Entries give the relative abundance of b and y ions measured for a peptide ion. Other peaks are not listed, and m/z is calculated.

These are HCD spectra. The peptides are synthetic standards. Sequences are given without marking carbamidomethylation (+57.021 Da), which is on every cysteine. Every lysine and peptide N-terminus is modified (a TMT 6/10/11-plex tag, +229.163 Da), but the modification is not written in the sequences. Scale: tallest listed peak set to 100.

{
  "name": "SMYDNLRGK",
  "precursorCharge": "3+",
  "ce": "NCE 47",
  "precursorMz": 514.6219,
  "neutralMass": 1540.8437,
  "mass": [295.203, 317.202, 351.745, 376.276, 408.766, 433.297, 448.243, 466.280, 547.811, 611.306, 613.332, 726.333, 840.376, 953.460, 1094.616],
  "intensity": [3, 51, 6, 24, 29, 100, 61, 3, 4, 22, 5, 66, 21, 5, 2],
  "label": ["y3^2", "b1", "y4^2", "y1", "y5^2", "y2", "b2", "y6^2", "y7^2", "b3", "y8^2", "b4", "b5", "b6", "y7"]
}

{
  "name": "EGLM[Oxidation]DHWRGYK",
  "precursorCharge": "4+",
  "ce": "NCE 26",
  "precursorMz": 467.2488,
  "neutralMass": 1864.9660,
  "mass": [359.213, 376.276, 376.734, 397.547, 416.234, 424.212, 443.219, 446.559, 464.723, 469.774, 497.573, 503.261, 529.318, 538.304, 595.817, 669.335, 676.354, 754.388, 791.381],
  "intensity": [75, 22, 11, 17, 42, 11, 3, 22, 14, 100, 6, 8, 72, 67, 86, 28, 3, 3, 19],
  "label": ["b1", "y1", "y4^2", "y7^3", "b2", "b8^3", "b9^3", "y8^3", "b6^2", "y5^2", "b10^3", "y10^3", "b3", "y6^2", "y7^2", "y8^2", "b4", "y10^2", "b5"]
}

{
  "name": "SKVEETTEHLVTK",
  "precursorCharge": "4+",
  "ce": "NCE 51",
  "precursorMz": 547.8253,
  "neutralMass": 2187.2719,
  "mass": [317.202, 319.197, 337.734, 376.276, 387.268, 451.789, 477.323, 500.608, 516.310, 566.834, 576.392, 617.358, 674.460, 681.879, 689.476, 773.529, 826.535, 856.485, 902.571, 1031.614, 1132.661, 1233.709, 1362.752],
  "intensity": [10, 1, 23, 60, 26, 86, 100, 1, 97, 55, 62, 23, 8, 14, 18, 4, 2, 1, 7, 8, 4, 1, 2],
  "label": ["b1", "y6^3", "b2^2", "y1", "b3^2", "b4^2", "y2", "b9^3", "b5^2", "b6^2", "y3", "b7^2", "b2", "b8^2", "y4", "b3", "y5", "b11^2", "b4", "b5", "b6", "b7", "b8"]
}

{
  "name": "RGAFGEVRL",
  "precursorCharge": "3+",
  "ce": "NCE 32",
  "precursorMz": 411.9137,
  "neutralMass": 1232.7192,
  "mass": [132.102, 193.639, 222.150, 257.669, 288.203, 331.203, 359.714, 360.706, 387.271, 424.235, 424.735, 473.769, 516.314, 573.336, 718.420, 720.404, 791.441, 847.462, 848.462],
  "intensity": [5, 5, 3, 3, 3, 2, 13, 3, 34, 100, 31, 15, 8, 38, 1, 7, 2, 5, 5],
  "label": ["y1", "b1^2", "b2^2", "b3^2", "y2", "b4^2", "b5^2", "y6^2", "y3", "b6^2", "y8^2", "b7^2", "y4", "y5", "b5", "y6", "y7", "b6", "y8"]
}

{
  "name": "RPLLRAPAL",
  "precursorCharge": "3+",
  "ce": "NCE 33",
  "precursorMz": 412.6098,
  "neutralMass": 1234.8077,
  "mass": [132.102, 193.639, 203.139, 298.708, 300.192, 355.250, 386.271, 425.779, 433.300, 468.819, 517.345, 527.330, 552.864, 640.414, 753.498, 850.551],
  "intensity": [100, 83, 6, 6, 33, 17, 11, 28, 39, 11, 11, 28, 17, 39, 11, 50],
  "label": ["y1", "b1^2", "y2", "b3^2", "y3", "b4^2", "b1", "y8^2", "b5^2", "b6^2", "b7^2", "y5", "b8^2", "y6", "y7", "y8"]
}

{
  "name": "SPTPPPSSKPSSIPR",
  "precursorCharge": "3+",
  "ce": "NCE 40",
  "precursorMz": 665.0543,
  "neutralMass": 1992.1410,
  "mass": [175.119, 272.172, 317.202, 385.256, 414.255, 472.288, 507.319, 515.303, 550.835, 559.320, 594.351, 612.355, 642.877, 656.373, 669.395, 691.404, 709.408, 739.930, 761.438, 790.454, 804.953, 838.980, 861.496, 893.493, 980.525, 1100.662, 1187.695, 1284.747, 1381.800, 1478.853, 1579.901],
  "intensity": [18, 24, 91, 5, 3, 9, 3, 100, 5, 3, 7, 4, 40, 40, 11, 94, 1, 67, 4, 4, 7, 3, 2, 2, 3, 5, 7, 30, 25, 13, 1],
  "label": ["y1", "y2", "b1", "y3", "b2", "y4", "y7^2", "b3", "y8^2", "y5", "y9^2", "b4", "y10^2", "y6", "b9^2", "y11^2", "b5", "y12^2", "b11^2", "y13^2", "b12^2", "y14^2", "b13^2", "b7", "b8", "y8", "y9", "y10", "y11", "y12", "y13"]
}

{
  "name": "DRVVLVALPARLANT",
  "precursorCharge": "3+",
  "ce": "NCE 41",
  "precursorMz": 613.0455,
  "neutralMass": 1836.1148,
  "mass": [120.066, 234.108, 251.153, 300.687, 345.197, 350.221, 371.714, 406.763, 456.297, 491.816, 501.298, 548.358, 596.884, 600.367, 632.403, 645.368, 699.435, 710.453, 742.421, 746.970, 812.519, 855.505, 911.588, 926.542, 982.625, 1025.610, 1095.709, 1138.694, 1237.763],
  "intensity": [6, 3, 28, 6, 7, 21, 7, 43, 53, 90, 2, 58, 3, 4, 8, 9, 9, 2, 100, 6, 16, 21, 11, 33, 27, 13, 13, 7, 3],
  "label": ["y1", "y2", "b2^2", "b3^2", "b1", "b4^2", "y7^2", "b5^2", "b6^2", "b7^2", "b2", "b8^2", "b9^2", "b3", "b10^2", "y6", "b4", "b11^2", "y7", "y14^2", "b5", "y8", "b6", "y9", "b7", "y10", "b8", "y11", "y12"]
}

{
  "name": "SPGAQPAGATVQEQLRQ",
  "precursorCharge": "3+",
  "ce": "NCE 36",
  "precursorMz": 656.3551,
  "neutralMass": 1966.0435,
  "mass": [147.076, 303.178, 317.202, 416.262, 450.749, 471.276, 542.314, 544.320, 649.347, 670.372, 673.363, 767.425, 801.421, 838.462, 895.484, 900.490, 966.521, 1001.537, 1067.568, 1072.575, 1129.596, 1200.633, 1297.686],
  "intensity": [16, 12, 16, 8, 1, 30, 45, 11, 4, 100, 20, 2, 29, 8, 4, 15, 4, 17, 2, 4, 20, 6, 9],
  "label": ["y1", "y2", "b1", "y3", "y7^2", "b3", "b4", "y4", "y12^2", "b5", "y5", "b6", "y6", "b7", "b8", "y7", "b9", "y8", "b10", "y9", "y10", "y11", "y12"]
}

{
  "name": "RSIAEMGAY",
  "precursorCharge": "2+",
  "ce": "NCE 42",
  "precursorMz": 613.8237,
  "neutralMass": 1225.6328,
  "mass": [182.081, 253.118, 310.140, 329.216, 386.271, 393.737, 459.257, 473.303, 487.768, 586.387, 657.424, 786.467, 917.508, 974.529],
  "intensity": [93, 16, 3, 14, 13, 100, 26, 8, 36, 9, 19, 77, 12, 34],
  "label": ["y1", "y2", "y3", "b4^2", "b1", "b5^2", "b6^2", "b2", "b7^2", "b3", "b4", "b5", "b6", "b7"]
}

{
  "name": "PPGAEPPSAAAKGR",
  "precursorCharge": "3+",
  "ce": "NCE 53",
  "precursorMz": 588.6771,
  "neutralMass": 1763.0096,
  "mass": [175.119, 232.140, 327.223, 366.240, 401.758, 424.276, 481.297, 493.801, 542.327, 552.334, 589.398, 660.435, 681.377, 731.473, 802.510, 889.542, 986.594, 1083.647, 1437.801],
  "intensity": [69, 19, 16, 3, 4, 5, 100, 29, 9, 92, 7, 7, 69, 8, 10, 10, 19, 27, 3],
  "label": ["y1", "y2", "b1", "y5^2", "y6^2", "b2", "b3", "y8^2", "y9^2", "b4", "y3", "y4", "b5", "y5", "y6", "y7", "y8", "y9", "y13"]
}

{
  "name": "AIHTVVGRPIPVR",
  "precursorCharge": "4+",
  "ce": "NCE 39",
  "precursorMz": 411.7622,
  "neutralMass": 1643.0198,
  "mass": [175.119, 186.124, 274.187, 276.179, 291.192, 301.207, 326.703, 355.224, 369.243, 371.240, 376.237, 397.753, 414.291, 447.288, 484.324, 496.822, 547.346, 551.350, 581.377, 615.875],
  "intensity": [41, 1, 2, 15, 1, 85, 11, 4, 2, 31, 2, 9, 100, 35, 3, 25, 27, 8, 44, 2],
  "label": ["y1", "y3^2", "y2", "b3^2", "y5^2", "b1", "b4^2", "b8^3", "y6^2", "y3", "b5^2", "y7^2", "b2", "y8^2", "y4", "y9^2", "y10^2", "b3", "y5", "y11^2"]
}